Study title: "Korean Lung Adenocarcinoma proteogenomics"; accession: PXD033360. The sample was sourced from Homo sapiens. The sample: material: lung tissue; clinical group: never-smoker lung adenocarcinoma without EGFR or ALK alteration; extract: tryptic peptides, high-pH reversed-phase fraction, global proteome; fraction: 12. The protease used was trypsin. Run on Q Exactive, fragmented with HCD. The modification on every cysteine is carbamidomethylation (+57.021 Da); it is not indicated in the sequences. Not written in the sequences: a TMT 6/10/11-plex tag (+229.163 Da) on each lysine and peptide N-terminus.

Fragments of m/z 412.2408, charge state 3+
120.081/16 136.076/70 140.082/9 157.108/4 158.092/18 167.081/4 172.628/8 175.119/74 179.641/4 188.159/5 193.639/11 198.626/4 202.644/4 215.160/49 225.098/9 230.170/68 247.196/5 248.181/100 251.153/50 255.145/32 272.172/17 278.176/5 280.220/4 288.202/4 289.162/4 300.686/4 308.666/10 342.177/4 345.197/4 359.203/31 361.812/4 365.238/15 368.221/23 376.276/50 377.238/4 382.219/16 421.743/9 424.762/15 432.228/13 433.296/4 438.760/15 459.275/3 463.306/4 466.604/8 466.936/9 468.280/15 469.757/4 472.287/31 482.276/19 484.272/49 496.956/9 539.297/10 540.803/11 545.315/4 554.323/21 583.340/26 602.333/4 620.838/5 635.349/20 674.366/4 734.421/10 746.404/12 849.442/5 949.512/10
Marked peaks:
  175.119 y1 +R
  272.172 y2 +P
  359.203 y3 +S
  472.287 y4 +L
  635.349 y5 +Y
  734.421 y6 +V
  849.442 y7 +D
  193.639 b1 2+ +R
  251.153 b2 2+ +D
  300.686 b3 2+ +V
  382.219 b4 2+ +Y
  438.760 b5 2+ +L
  482.276 b6 2+ +S
  157.108 y1-H2O
  158.092 y1-NH3
  255.145 y2-NH3
  342.177 y3-NH3
  484.272 b2-NH3
  583.340 b3-NH3
  746.404 b4-NH3
  136.076 imm. Y
  230.170 cleaved tag
Match: RDVYLSPR (99%)
Modified residues: only the fixed ones | Elemental formula: C52[13C]4H92N15[15N]O15 | Calculated monoisotopic mass: 1233.7033 Da | Error: -2.2 ppm | Bonds covered: 7 of 7 | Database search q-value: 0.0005 | Order not shown by the fragments: none